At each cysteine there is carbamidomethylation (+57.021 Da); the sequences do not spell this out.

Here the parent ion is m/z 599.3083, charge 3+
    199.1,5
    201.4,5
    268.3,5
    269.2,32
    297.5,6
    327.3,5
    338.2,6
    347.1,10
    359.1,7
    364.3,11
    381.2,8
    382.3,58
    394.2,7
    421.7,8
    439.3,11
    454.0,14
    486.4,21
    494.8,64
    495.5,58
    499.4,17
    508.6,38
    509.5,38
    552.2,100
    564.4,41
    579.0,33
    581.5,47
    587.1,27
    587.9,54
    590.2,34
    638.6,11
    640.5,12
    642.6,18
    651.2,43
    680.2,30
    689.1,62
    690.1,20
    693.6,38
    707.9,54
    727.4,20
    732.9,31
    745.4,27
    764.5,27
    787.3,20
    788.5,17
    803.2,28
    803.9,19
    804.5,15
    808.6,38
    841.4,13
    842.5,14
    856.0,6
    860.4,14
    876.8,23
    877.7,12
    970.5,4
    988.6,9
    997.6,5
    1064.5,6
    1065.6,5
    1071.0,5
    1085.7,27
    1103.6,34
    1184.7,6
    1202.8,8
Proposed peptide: EAHPYFDQDVVIIGGK(+8.01)
Posterior probability: 0.99
Modifications: a heavy SILAC label on K16 | Molecular formula: C76[13C]6H122N18[15N]2O25 | Cleavages seen: 8 of 15 | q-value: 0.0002 | Organism: Staphylococcus aureus | Observed mass: 1794.903 Da | Residues the ladder does not order: E1-H3, P4-F6, G14-K16
Marked peaks:
  269.2 y(3)
  338.2 b(3)
  364.3 y(4)-H2O
  382.3 y(4)
  494.8 b(8)++
  495.5 y(5)
  552.2 b(9)++
  642.6 b(11)-H2O++
  651.2 b(11)++
  693.6 y(7)
  707.9 b(12)++
  727.4 b(6)-H2O
  745.4 b(6)
  764.5 b(13)++
  808.6 y(8)
  842.5 b(7)-H2O
  860.4 b(7)
  970.5 b(8)-H2O
  988.6 b(8)
  1103.6 b(9)

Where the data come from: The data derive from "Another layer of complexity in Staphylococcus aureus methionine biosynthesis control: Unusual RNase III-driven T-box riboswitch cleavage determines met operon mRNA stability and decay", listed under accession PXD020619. Sample origin: Staphylococcus aureus subsp. aureus str. Newman. Experimental condition: strain: Newman; material: cells; medium: chemically defined medium without methionine; treatment: methionine addition after methionine deprivation; dose: 10 mM methionine. For digestion, trypsin was used. Fragment m/z values are accurate only to about 0.5.